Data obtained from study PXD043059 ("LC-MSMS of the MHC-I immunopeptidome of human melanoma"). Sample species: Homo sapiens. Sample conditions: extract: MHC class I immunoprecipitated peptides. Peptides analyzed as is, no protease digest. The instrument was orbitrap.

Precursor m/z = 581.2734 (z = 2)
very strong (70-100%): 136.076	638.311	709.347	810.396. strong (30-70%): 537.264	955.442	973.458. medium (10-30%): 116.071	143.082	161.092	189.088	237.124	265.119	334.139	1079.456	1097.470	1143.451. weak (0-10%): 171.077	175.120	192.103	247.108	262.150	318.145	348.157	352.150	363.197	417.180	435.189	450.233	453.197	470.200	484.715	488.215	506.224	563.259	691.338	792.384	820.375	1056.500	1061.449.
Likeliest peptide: STYTATSSTSR - confident
Modifications: none | Elemental formula: C46H76N14O21 | Intensity explained: 84% | Cleavages seen: 9 of 10 | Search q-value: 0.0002 | Observed mass: 1160.532 Da | Residues the ladder does not order: S1-T2
Peak assignments:
imm Y 136.076
a2 161.092
b2-H2O 171.077
y1 175.120
b2 189.088
internal TY-CO 237.124
internal TY-H2O 247.108
y2 262.150
internal TY 265.119
b3-H2O 334.139
b3 352.150
y3 363.197
b4-H2O 435.189
y4 450.233
b4 453.197
b5-H2O 506.224
y5 537.264
y6 638.311
y7-H2O 691.338
y7 709.347
y8-H2O 792.384
y8 810.396
y9-H2O 955.442
y9 973.458
y10-H2O 1056.500